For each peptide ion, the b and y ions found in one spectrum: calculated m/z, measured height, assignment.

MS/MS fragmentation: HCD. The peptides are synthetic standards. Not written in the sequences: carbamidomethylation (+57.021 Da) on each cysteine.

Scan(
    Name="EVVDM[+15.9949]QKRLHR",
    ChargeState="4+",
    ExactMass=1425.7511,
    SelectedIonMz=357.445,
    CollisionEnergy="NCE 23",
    peaks={
    175.119: (20, "y1"),
    229.118: (3, "b2"),
    279.844: (1, "y6 3+"),
    291.185: (7, "y4 2+"),
    312.178: (1, "y2"),
    328.855: (54, "y7 3+"),
    355.233: (8, "y5 2+"),
    367.198: (596, "y8 3+"),
    400.221: (999, "y9 3+"),
    419.262: (24, "y6 2+"),
    425.262: (4, "y3"),
    433.243: (32, "y10 3+"),
    492.780: (47, "y7 2+"),
    550.293: (163, "y8 2+"),
    599.827: (8, "y9 2+")
}
)

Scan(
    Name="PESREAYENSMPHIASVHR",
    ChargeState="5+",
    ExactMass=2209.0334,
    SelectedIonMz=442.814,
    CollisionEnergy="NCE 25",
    peaks={
    156.593: (36, "y2 2+"),
    175.119: (79, "y1"),
    206.127: (14, "y3 2+"),
    227.103: (53, "b2"),
    249.643: (11, "y4 2+"),
    273.824: (14, "y7 3+"),
    285.161: (23, "y5 2+"),
    300.143: (10, "b5 2+"),
    306.175: (255, "y8 3+"),
    312.178: (148, "y2"),
    335.661: (35, "b6 2+"),
    341.703: (35, "y6 2+"),
    349.855: (12, "y9 3+"),
    410.233: (324, "y7 2+"),
    417.193: (81, "b7 2+"),
    458.759: (999, "y8 2+"),
    481.714: (204, "b8 2+"),
    498.278: (93, "y4"),
    510.221: (37, "b13 3+"),
    514.249: (20, "y13 3+"),
    524.279: (51, "y9 2+"),
    538.736: (353, "b9 2+"),
    547.916: (14, "b14 3+"),
    567.795: (78, "y10 2+"),
    569.315: (222, "y5"),
    571.595: (24, "b15 3+"),
    582.252: (318, "b10 2+"),
    600.605: (32, "b16 3+"),
    624.817: (78, "y11 2+"),
    670.315: (40, "b6"),
    682.399: (209, "y6"),
    689.338: (31, "y12 2+"),
    819.458: (20, "y7"),
    833.379: (27, "b7"),
    916.511: (18, "y8"),
    962.421: (34, "b8"),
    1076.464: (14, "b9")
}
)

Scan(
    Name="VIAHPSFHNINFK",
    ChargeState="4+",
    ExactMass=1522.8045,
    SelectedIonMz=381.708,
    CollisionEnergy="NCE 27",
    peaks={
    147.113: (112, "y1"),
    213.160: (44, "b2"),
    294.181: (108, "y2"),
    368.526: (43, "y9 3+"),
    386.709: (119, "y6 2+"),
    408.224: (150, "y3"),
    414.212: (334, "y10 3+"),
    421.256: (16, "b4"),
    437.891: (156, "y11 3+"),
    460.243: (101, "y7 2+"),
    475.586: (169, "y12 3+"),
    502.259: (16, "b9 2+"),
    503.759: (130, "y8 2+"),
    521.308: (68, "y4"),
    552.285: (999, "y9 2+"),
    620.815: (93, "y10 2+"),
    635.351: (243, "y5"),
    656.333: (37, "y11 2+"),
    772.410: (104, "y6"),
    919.478: (70, "y7"),
    1006.510: (73, "y8"),
    1103.563: (106, "y9")
}
)

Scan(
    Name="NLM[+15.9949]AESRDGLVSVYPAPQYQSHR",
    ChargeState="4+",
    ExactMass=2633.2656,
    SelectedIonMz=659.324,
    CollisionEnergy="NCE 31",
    peaks={
    175.119: (140, "y1"),
    228.134: (144, "b2"),
    375.170: (91, "b3"),
    449.226: (39, "y11 3+"),
    458.225: (999, "y7 2+"),
    493.744: (101, "y8 2+"),
    495.719: (66, "b9 2+"),
    527.268: (104, "y4"),
    542.270: (358, "y9 2+"),
    552.261: (96, "b10 2+"),
    601.795: (47, "b11 2+"),
    623.802: (121, "y10 2+"),
    645.311: (106, "b12 2+"),
    690.332: (245, "y5"),
    818.383: (164, "b7"),
    818.390: (164, "y6"),
    860.422: (55, "b16 2+"),
    915.443: (788, "y7"),
    986.480: (198, "y8"),
    990.431: (92, "b9"),
    1083.533: (622, "y9"),
    1103.515: (86, "b10"),
    1246.596: (90, "y10")
}
)

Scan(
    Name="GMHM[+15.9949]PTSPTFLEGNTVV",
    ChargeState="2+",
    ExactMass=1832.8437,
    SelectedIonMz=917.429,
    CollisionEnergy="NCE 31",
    peaks={
    217.155: (121, "y2"),
    326.128: (580, "b3"),
    473.164: (999, "b4"),
    478.702: (61, "b9 2+"),
    552.236: (292, "b10 2+"),
    570.216: (48, "b5"),
    608.778: (269, "b11 2+"),
    671.264: (200, "b6"),
    673.299: (207, "b12 2+"),
    701.810: (80, "b13 2+"),
    758.296: (369, "b7"),
    758.832: (46, "b14 2+"),
    809.355: (220, "b15 2+"),
    956.396: (221, "b9"),
    1103.465: (546, "b10"),
    1216.549: (480, "b11"),
    1345.592: (417, "b12"),
    1402.613: (176, "b13"),
    1516.656: (109, "b14")
}
)

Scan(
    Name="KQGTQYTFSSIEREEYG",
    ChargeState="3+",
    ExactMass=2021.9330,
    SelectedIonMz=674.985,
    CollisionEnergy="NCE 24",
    peaks={
    239.103: (352, "y2"),
    404.203: (111, "b7 2+"),
    448.211: (65, "y7 2+"),
    477.738: (54, "b8 2+"),
    491.727: (23, "y8 2+"),
    521.254: (37, "b9 2+"),
    535.243: (30, "y9 2+"),
    543.289: (61, "b5"),
    653.289: (68, "y5"),
    706.352: (74, "b6"),
    763.884: (53, "b13 2+"),
    782.332: (216, "y6"),
    807.400: (139, "b7"),
    828.405: (118, "b14 2+"),
    892.926: (999, "b15 2+"),
    895.416: (98, "y7"),
    954.468: (84, "b8"),
    974.458: (59, "b16 2+"),
    982.448: (94, "y8"),
    1041.500: (33, "b9"),
    1069.480: (142, "y9"),
    1128.532: (28, "b10"),
    1216.548: (67, "y10")
}
)

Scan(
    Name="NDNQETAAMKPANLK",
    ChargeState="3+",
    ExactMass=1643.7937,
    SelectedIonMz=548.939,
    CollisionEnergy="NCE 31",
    peaks={
    147.113: (794, "y1"),
    230.077: (433, "b2"),
    260.197: (119, "y2"),
    335.716: (72, "y6 2+"),
    344.120: (94, "b3"),
    374.240: (58, "y3"),
    401.236: (55, "y7 2+"),
    436.755: (149, "y8 2+"),
    472.273: (341, "y9 2+"),
    522.797: (425, "y10 2+"),
    542.330: (999, "y5"),
    587.318: (449, "y11 2+"),
    651.348: (360, "y12 2+"),
    708.369: (504, "y13 2+"),
    801.465: (202, "y7"),
    872.502: (232, "y8"),
    943.539: (152, "y9"),
    1044.587: (211, "y10"),
    1173.630: (86, "y11")
}
)

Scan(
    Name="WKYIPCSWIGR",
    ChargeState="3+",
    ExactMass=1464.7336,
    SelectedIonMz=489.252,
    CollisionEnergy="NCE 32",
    peaks={
    158.094: (42, "b2 2+"),
    173.116: (6, "y3 2+"),
    175.119: (141, "y1"),
    232.140: (285, "y2"),
    266.156: (20, "y4 2+"),
    309.672: (12, "y5 2+"),
    315.182: (101, "b2"),
    344.694: (42, "b5 2+"),
    345.224: (638, "y3"),
    389.687: (8, "y6 2+"),
    438.213: (265, "y7 2+"),
    478.245: (168, "b3"),
    494.755: (5, "y8 2+"),
    531.304: (511, "y4"),
    591.329: (252, "b4"),
    618.336: (999, "y5"),
    640.334: (17, "y10 2+"),
    646.318: (8, "b10 2+"),
    688.382: (29, "b5"),
    778.366: (315, "y6"),
    848.412: (14, "b6"),
    875.419: (196, "y7"),
    935.444: (31, "b7"),
    988.503: (15, "y8"),
    1121.524: (5, "b8"),
    1151.567: (10, "y9")
}
)

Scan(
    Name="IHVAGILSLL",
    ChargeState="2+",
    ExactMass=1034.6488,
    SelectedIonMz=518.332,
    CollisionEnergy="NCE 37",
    peaks={
    132.102: (258, "y1"),
    245.186: (216, "y2"),
    251.150: (468, "b2"),
    350.219: (475, "b3"),
    396.242: (34, "b8 2+"),
    421.256: (141, "b4"),
    478.277: (609, "b5"),
    591.361: (999, "b6"),
    704.445: (228, "b7"),
    791.477: (134, "b8")
}
)

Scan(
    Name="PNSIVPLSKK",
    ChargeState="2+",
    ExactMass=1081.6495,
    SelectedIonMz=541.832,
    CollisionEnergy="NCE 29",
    peaks={
    147.113: (211, "y1"),
    212.103: (535, "b2"),
    275.208: (87, "y2"),
    299.135: (274, "b3"),
    362.240: (108, "y3"),
    412.219: (236, "b4"),
    475.324: (18, "y4"),
    493.306: (108, "y9 2+"),
    511.287: (125, "b5"),
    572.377: (999, "y5"),
    608.340: (29, "b6"),
    671.445: (578, "y6"),
    784.529: (213, "y7"),
    871.561: (779, "y8"),
    985.604: (447, "y9")
}
)